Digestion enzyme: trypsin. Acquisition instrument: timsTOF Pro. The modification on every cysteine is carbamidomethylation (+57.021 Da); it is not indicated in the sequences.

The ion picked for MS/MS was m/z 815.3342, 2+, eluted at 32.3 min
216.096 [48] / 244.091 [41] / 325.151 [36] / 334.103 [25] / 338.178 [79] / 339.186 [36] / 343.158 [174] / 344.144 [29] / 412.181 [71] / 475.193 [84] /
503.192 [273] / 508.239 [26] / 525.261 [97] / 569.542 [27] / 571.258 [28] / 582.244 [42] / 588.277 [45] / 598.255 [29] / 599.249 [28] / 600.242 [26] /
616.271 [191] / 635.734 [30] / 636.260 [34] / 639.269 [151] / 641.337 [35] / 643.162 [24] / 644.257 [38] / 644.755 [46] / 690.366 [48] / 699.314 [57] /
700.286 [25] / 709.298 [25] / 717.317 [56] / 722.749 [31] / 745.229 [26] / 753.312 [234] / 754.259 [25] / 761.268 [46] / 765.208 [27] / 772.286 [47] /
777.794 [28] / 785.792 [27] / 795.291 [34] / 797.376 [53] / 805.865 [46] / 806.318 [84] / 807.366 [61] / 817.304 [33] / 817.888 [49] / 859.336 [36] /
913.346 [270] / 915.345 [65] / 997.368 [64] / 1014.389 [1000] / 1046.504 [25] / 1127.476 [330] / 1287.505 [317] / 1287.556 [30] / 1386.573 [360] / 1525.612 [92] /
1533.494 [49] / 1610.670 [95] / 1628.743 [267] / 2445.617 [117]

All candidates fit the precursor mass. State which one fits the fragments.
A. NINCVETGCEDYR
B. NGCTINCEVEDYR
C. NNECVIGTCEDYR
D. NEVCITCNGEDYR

Best fit: D
The b and y ions that match come to 3 for A, 2 for B, 2 for C and 15 for D.

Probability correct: 0.99
Fragment assignments: y2 (338.178), y4 (582.244), y5 (639.269), y6 (753.312), y7 (913.346), y8 (1014.389), y9 (1127.476), y10 (1287.505), y10++ (644.257), y11 (1386.573), b2 (244.091), b3 (343.158), b4 (503.192), b5 (616.271), b6 (717.317), y8-NH3 (997.368), y10-NH3++ (635.734), b3-H2O (325.151), b5-H2O (598.255), b5-NH3 (599.249), b6-H2O (699.314), b6-NH3 (700.286), b7-H2O (859.336), a2 (216.096), a4 (475.193), a5 (588.277), prec-H2O++ (806.318), y10++ 13C (644.755)